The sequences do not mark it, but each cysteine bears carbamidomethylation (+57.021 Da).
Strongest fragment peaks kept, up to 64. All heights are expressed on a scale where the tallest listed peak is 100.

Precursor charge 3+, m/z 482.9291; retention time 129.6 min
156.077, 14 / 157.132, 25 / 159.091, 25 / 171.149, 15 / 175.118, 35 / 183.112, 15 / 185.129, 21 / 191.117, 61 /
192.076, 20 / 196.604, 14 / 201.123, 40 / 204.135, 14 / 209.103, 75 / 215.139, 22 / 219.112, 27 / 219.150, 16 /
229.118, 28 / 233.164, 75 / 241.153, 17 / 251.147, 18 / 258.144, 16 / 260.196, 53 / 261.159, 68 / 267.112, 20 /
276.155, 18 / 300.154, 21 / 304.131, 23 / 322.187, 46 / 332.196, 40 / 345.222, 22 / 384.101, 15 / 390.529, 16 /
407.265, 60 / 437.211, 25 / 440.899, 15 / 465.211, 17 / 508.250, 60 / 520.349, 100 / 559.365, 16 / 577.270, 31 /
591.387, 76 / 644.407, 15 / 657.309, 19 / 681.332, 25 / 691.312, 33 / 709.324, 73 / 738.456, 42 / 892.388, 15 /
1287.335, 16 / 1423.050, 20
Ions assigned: 157.132 is int AL-CO | 185.129 is int AL | 201.123 is int IN(deam)-CO | 204.135 is y3²⁺ | 209.103 is b2 | 219.112 is b4²⁺ | 229.118 is int IN(deam) | 233.164 is int LF-CO | 251.147 is int HI | 260.196 is y2 | 261.159 is int LF | 300.154 is int IN(deam)A | 322.187 is b3 | 332.196 is int FAL | 407.265 is y3 | 437.211 is b4 | 508.250 is b5 | 520.349 is y4 | 577.270 is b6-H2O | 591.387 is y5 | 681.332 is a7 | 691.312 is b7-H2O | 709.324 is b7 | 738.456 is y6
Best match: AHIN(deam)ASNFALFLK (confidence 0.99)
Theoretical neutral mass: 1445.7667 Da | Precursor error: -0.8 ppm | Bond coverage: 9 of 12 | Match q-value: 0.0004 | Protein: Probable inorganic carbon transporter subunit DabA (dabA, O67026) | Observed mass: 1445.765 Da

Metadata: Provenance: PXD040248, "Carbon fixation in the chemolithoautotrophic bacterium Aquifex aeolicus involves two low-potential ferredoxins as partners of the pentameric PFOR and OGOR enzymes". Organism of origin: Aquifex aeolicus. Sample details: strain: VF5; material: cells; medium: SME mineral medium with thiosulfate under H2/CO2; time: late exponential phase; extract: total protein extract (5% SDS), S-Trap digestion. Proteolysis was carried out with trypsin. Fragment spectra were generated by HCD and measured on Q Exactive.